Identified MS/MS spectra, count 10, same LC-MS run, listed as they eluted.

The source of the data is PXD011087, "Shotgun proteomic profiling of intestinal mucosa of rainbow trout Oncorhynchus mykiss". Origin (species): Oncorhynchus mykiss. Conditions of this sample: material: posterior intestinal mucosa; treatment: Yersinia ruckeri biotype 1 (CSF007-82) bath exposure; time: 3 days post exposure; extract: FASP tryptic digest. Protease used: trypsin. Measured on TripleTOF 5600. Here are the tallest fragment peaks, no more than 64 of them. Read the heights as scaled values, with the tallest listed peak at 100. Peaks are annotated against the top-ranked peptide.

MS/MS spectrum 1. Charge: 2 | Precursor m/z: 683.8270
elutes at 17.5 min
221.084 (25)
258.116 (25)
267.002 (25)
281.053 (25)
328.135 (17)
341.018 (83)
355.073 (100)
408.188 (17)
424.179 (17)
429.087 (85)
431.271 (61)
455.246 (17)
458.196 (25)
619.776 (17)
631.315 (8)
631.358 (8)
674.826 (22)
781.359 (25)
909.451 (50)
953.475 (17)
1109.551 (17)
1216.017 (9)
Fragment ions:
- y3, 431.271
- b4, 458.196
- precursor-H2O^2+, 674.826
- y7, 909.451
- y9, 1109.551
Best match: WAAEPEHDQRK
ID confidence: 0.90
Precursor mass error: -2.3 ppm
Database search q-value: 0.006
Order not shown by the fragments: W1-A2, A3-E4, P5-D8, Q9-K11

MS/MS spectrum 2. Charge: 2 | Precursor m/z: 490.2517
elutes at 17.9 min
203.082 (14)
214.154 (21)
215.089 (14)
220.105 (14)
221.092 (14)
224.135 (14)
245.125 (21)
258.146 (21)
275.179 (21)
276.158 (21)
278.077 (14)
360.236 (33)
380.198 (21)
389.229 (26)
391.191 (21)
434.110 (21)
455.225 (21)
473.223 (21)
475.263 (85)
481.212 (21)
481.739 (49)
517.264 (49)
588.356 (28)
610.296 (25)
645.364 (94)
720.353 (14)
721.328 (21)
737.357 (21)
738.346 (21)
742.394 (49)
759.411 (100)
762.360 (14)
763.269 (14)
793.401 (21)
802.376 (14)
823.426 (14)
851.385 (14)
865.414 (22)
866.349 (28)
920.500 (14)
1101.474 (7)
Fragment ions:
- b2-H2O, 203.082
- b2, 221.092
- y3, 360.236
- y4, 475.263
- precursor-NH3^2+, 481.739
- y6, 645.364
- y7-NH3, 742.394
- y7, 759.411
Best match: GYNGLDGRK
ID confidence: 0.99
Precursor mass error: +0.6 ppm
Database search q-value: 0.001
Order not shown by the fragments: G1-Y2, G4-L5, G7-K9

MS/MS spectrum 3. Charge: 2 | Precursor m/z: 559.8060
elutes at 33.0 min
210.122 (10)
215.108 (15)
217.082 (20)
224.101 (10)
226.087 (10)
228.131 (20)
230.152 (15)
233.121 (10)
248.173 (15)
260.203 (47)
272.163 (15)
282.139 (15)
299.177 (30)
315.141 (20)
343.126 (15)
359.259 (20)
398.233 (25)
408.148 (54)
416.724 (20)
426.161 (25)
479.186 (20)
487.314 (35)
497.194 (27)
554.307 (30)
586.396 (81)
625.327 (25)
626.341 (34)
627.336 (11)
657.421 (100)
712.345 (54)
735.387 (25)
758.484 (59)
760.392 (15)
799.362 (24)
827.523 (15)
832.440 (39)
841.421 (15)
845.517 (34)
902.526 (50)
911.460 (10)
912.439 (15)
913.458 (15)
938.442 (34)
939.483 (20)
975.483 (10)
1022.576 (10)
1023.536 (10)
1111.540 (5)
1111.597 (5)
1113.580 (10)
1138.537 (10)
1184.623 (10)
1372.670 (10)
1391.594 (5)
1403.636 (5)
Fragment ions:
- b2, 217.082
- b4-H2O, 343.126
- y3, 359.259
- y4, 487.314
- y5, 586.396
- y6, 657.421
- y7, 758.484
- b9-H2O, 841.421
- y8, 845.517
- y9, 902.526
Best match: ESGSTAVQVLK
ID confidence: 0.99
Precursor mass error: -0.4 ppm
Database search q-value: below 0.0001
Order not shown by the fragments: E1-S2, V9-K11

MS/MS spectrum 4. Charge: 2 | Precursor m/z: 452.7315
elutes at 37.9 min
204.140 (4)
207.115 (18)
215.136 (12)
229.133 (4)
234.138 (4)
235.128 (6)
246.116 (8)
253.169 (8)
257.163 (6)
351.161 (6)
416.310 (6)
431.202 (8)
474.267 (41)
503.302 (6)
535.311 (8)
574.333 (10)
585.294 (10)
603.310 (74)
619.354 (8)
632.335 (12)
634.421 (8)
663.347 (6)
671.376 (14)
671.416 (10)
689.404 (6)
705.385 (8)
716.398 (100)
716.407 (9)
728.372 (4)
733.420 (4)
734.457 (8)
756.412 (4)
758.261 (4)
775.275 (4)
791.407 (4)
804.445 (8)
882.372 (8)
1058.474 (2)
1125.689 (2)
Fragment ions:
- y2-NH3, 257.163
- b4, 431.202
- y4, 474.267
- y5-H2O, 585.294
- y5, 603.310
- y6, 716.398
Best match: GMLEEAVR
ID confidence: 0.90
Precursor mass error: +0.0 ppm
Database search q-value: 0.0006
Order not shown by the fragments: G1-M2, E5-R8

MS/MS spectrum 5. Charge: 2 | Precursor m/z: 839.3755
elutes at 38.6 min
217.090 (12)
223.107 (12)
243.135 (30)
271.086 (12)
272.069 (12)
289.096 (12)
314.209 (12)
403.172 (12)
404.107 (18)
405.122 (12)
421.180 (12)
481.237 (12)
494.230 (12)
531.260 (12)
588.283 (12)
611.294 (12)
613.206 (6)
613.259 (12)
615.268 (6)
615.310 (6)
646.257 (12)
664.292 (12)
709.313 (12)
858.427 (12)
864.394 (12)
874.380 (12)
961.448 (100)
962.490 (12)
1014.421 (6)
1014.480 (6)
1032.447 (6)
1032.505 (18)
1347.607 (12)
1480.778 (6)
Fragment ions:
- b2, 243.135
- C[Carbamidomethyl]Q internal, 289.096
- b3, 403.172
- y8^2+, 481.237
- y4-H2O, 531.260
- b5, 646.257
- y5, 664.292
- y12-H2O^2+, 709.313
- y8, 961.448
- y9-H2O, 1014.480
- y9, 1032.505
Best match: IEC[Carbamidomethyl]QDAPTVDEC[Carbamidomethyl]IK
ID confidence: 0.90
Precursor mass error: -1.3 ppm
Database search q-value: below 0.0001
Order not shown by the fragments: I1-E2, Q4-D5, P7-V9, D10-K14

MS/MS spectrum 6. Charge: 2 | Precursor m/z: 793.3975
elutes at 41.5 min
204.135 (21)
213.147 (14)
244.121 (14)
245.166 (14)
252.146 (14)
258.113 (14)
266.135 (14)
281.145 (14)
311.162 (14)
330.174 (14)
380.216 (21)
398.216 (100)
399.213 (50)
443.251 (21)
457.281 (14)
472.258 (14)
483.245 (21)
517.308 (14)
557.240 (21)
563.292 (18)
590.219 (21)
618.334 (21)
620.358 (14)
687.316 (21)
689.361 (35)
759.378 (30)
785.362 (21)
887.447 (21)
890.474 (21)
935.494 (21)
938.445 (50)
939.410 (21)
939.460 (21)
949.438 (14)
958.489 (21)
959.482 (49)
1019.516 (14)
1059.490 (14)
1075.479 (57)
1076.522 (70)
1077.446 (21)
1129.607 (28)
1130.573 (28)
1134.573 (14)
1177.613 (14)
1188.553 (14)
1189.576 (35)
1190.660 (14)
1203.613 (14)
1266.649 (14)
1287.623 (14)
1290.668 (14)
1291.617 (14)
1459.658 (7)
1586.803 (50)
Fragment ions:
- b3-H2O, 380.216
- b3, 398.216
- y8, 938.445
- y9, 1075.479
- y10, 1188.553
Best match: LFHIHGTNEFNTR
ID confidence: 0.90
Precursor mass error: +0.5 ppm
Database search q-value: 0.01
Order not shown by the fragments: L1-H3, G6-R13

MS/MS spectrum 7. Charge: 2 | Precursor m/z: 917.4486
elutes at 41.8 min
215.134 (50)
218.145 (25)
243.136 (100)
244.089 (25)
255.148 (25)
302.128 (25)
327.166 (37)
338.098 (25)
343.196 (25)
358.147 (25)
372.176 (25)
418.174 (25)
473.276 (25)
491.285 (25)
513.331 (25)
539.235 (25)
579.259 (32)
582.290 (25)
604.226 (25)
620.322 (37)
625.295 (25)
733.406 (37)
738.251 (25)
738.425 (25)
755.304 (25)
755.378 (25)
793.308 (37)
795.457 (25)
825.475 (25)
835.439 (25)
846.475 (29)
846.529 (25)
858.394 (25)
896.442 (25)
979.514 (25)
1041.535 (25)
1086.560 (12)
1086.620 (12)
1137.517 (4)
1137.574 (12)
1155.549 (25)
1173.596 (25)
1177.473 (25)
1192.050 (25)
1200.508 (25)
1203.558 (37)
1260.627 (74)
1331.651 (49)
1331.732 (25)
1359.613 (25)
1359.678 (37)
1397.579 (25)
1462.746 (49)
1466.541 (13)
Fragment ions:
- b2, 243.136
- b3, 372.176
- y4-H2O, 473.276
- y4, 491.285
- y5, 620.322
- y6, 733.406
- y11, 1260.627
- y13, 1462.746
Best match: LEEMAGNNELLEESKK
ID confidence: 0.90
Precursor mass error: +0.0 ppm
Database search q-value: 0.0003
Order not shown by the fragments: L1-E2, M4-A5, G6-L10, E13-K16

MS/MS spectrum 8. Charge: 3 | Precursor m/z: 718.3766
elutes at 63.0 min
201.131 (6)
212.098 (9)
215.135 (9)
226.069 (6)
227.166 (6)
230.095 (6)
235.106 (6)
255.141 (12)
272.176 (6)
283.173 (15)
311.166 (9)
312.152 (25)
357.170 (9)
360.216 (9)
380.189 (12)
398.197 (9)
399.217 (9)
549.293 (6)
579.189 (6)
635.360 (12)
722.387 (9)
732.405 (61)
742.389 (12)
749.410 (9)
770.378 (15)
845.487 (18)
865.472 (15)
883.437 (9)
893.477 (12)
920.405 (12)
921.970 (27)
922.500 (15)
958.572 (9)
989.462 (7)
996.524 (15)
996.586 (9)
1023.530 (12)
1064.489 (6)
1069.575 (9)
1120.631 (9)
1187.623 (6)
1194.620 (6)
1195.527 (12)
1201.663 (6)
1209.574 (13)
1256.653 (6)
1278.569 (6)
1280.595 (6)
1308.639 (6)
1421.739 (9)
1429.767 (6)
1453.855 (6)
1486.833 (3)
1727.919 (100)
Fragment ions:
- y2-NH3, 255.141
- y2, 272.176
- b4, 311.166
- y5, 635.360
- y6, 732.405
- y7, 845.487
- y15^2+, 921.970
- y8, 958.572
- y10, 1201.663
- b12, 1308.639
- b13, 1421.739
- y14, 1727.919
Best match: GGPVDPC[Carbamidomethyl]LRDQIIPYSLPR
ID confidence: 0.90
Precursor mass error: -0.9 ppm
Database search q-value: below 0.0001
Order not shown by the fragments: G1-V4, P6-R9, D10-Q11, Y15-L17, P18-R19

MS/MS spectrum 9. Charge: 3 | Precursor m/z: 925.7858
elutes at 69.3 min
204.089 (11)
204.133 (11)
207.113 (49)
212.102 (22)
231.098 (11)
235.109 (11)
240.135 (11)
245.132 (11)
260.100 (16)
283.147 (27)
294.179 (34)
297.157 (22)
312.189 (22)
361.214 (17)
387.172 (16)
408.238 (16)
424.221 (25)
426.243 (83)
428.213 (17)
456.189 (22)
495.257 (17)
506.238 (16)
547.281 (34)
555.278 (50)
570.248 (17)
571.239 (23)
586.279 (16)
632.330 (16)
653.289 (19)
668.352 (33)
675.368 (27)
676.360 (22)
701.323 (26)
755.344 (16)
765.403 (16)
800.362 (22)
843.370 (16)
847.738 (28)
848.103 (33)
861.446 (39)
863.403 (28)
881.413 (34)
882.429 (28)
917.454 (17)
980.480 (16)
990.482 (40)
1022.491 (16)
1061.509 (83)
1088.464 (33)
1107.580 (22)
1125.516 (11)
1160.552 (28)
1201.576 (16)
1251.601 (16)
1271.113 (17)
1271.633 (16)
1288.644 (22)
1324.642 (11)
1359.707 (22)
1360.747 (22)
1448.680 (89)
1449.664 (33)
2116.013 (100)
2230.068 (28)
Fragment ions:
- a2, 207.113
- b2, 235.109
- y3, 361.214
- QVAE internal, 428.213
- y5, 547.281
- PATGEV internal, 555.278
- y6, 675.368
- y8, 861.446
- y9, 990.482
- y10, 1061.509
- y24^2+, 1271.113
- y12-NH3, 1271.633
- y12, 1288.644
- y13, 1448.680
- y20, 2116.013
- y21, 2230.068
Best match: SFPTINPATGEVIC[Carbamidomethyl]QVAEADKADVDK
ID confidence: 0.90
Precursor mass error: -2.8 ppm
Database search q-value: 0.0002
Order not shown by the fragments: S1-F2, P3-I5, P7-I13, Q15-V16, A19-D20, A22-D23, V24-K26

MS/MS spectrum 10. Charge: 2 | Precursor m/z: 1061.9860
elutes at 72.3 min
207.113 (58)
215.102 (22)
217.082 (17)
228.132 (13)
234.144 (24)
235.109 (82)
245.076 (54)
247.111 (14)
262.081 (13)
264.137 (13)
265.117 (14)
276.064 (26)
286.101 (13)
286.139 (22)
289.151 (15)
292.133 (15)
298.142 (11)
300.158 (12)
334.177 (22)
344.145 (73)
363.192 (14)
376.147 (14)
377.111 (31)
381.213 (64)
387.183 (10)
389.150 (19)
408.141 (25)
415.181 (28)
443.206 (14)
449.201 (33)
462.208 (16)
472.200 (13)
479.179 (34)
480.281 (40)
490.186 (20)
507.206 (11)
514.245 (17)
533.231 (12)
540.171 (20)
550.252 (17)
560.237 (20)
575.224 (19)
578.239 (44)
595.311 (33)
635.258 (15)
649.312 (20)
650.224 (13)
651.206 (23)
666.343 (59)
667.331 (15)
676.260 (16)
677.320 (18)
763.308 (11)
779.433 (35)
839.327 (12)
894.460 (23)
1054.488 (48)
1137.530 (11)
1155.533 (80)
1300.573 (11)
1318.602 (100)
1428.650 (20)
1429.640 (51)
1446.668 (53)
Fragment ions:
- a2, 207.113
- VD internal, 215.102
- DE-CO internal, 217.082
- y2, 234.144
- b2, 235.109
- DE internal, 245.076
- YT internal, 265.117
- C[Carbamidomethyl]D internal, 276.064
- AVD internal, 286.139
- DIA internal, 300.158
- b3, 334.177
- VDE internal, 344.145
- TC[Carbamidomethyl]D internal, 377.111
- y3, 381.213
- C[Carbamidomethyl]DI internal, 389.150
- AVDE internal, 415.181
- b4, 449.201
- y4, 480.281
- a5, 550.252
- b5-H2O, 560.237
- b5, 578.239
- y5, 595.311
- y6-NH3, 649.312
- y6, 666.343
- b6, 677.320
- y7, 779.433
- y8, 894.460
- y9, 1054.488
- y10-H2O, 1137.530
- y10, 1155.533
- y11-H2O, 1300.573
- y11, 1318.602
- y12-H2O, 1428.650
- y12-NH3, 1429.640
- y12, 1446.668
Best match: YAVDEVQYTC[Carbamidomethyl]DIADVFSK
ID confidence: 0.99
Precursor mass error: +0.5 ppm
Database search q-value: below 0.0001
Order not shown by the fragments: Y1-A2, S17-K18